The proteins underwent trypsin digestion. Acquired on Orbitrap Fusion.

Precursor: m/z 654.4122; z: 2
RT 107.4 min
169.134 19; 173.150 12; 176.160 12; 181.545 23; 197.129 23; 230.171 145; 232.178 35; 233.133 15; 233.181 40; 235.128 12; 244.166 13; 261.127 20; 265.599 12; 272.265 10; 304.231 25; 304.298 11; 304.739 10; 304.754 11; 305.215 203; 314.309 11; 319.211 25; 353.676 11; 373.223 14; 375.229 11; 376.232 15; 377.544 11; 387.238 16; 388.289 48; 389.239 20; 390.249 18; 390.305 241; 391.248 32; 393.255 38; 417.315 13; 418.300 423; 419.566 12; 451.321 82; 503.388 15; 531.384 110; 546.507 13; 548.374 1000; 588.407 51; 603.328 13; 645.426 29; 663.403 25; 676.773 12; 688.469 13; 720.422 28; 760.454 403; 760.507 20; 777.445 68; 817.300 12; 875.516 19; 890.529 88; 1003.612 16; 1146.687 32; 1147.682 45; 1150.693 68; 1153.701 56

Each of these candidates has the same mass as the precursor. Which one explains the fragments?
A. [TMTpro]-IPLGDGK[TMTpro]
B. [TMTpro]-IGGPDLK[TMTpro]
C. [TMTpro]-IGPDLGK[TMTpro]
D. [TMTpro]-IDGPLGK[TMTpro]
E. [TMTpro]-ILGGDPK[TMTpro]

The peptide is [TMTpro]-ILGGDPK[TMTpro] (E). Matching b and y ions: 3 for A, 3 for B, 3 for C, 3 for D and 11 for E.

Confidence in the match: confident
Interpreted peaks: 548.37 y2, 418.30 b1, 760.45 b5, 390.31 a1, 305.22 cleaved tag, 531.38 b2, 890.53 y6, 451.32 y1, 777.45 y5, 588.41 b3, 645.43 b4, 720.42 y4, 663.40 y3, 503.39 a2